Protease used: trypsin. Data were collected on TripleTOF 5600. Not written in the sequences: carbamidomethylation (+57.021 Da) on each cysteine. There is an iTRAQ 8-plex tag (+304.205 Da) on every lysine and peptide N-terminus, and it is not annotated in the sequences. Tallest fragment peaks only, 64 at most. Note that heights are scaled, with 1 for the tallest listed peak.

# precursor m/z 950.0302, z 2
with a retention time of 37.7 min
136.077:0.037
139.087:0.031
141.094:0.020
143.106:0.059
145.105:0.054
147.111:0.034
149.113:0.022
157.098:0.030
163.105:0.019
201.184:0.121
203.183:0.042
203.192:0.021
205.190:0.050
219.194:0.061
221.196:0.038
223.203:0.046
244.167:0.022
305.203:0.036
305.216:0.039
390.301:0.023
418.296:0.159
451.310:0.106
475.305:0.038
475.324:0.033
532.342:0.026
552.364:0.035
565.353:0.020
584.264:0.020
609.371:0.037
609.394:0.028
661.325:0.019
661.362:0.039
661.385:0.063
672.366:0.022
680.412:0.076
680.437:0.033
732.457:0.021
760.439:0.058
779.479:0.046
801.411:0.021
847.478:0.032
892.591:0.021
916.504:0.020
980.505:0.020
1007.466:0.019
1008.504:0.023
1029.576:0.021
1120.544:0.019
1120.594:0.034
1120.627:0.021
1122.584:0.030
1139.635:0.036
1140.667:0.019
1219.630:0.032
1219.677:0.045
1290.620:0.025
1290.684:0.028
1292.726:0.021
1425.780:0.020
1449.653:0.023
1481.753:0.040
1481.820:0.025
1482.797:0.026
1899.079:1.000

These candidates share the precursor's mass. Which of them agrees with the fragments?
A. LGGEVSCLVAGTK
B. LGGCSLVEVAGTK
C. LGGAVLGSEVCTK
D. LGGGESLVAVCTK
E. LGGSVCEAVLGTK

A: LGGEVSCLVAGTK. b and y ions matched: 17 for A, 12 for B, 6 for C, 6 for D and 9 for E.

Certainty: 0.90
Fragment assignments: 451.310: y1; 552.364: y2; 609.394: y3; 680.412: y4; 779.479: y5; 892.591: y6; 1139.635: y8; 1481.820: y12; 418.296: b1; 475.324: b2; 532.342: b3; 661.385: b4; 760.439: b5; 847.478: b6; 1120.594: b8; 1219.677: b9; 1290.684: b10; 390.301: a1; 732.457: a5; 1899.079: prec